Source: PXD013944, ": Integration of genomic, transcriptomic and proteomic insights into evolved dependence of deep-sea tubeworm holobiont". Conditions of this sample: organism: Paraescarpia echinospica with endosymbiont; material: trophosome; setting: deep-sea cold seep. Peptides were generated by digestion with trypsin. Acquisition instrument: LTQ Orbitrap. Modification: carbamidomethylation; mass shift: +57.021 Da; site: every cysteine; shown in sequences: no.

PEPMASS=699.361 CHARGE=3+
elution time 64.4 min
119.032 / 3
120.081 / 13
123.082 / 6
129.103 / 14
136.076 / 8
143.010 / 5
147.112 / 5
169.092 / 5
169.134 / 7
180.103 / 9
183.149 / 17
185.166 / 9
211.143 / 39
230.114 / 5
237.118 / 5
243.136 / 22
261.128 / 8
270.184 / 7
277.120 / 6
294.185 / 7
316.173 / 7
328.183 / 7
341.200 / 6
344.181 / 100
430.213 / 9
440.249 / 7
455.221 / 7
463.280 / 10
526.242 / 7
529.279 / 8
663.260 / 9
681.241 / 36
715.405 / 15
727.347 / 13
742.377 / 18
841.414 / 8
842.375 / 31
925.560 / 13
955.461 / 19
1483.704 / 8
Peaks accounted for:
* 147.112 = y1+
* 727.347 = y8+
* 842.375 = y9+
* 955.461 = y10+
* 1483.704 = y15+
* 742.377 = y15++
* 270.184 = b3+
* 129.103 = a2+
* 529.279 = int(PAFNV)
* 120.081 = Imm-F
Peptide: GVIM(ox)PVPAFNVIN(deam)GGSHAGNK (0.90)
PTMs: oxidation on M4 and deamidation on N13
Calculated monoisotopic mass: 2095.0521 Da
Cleavages seen: 6 of 20
Residues the ladder does not order: G1-I3, M4-V6, P7-V11, G14-N20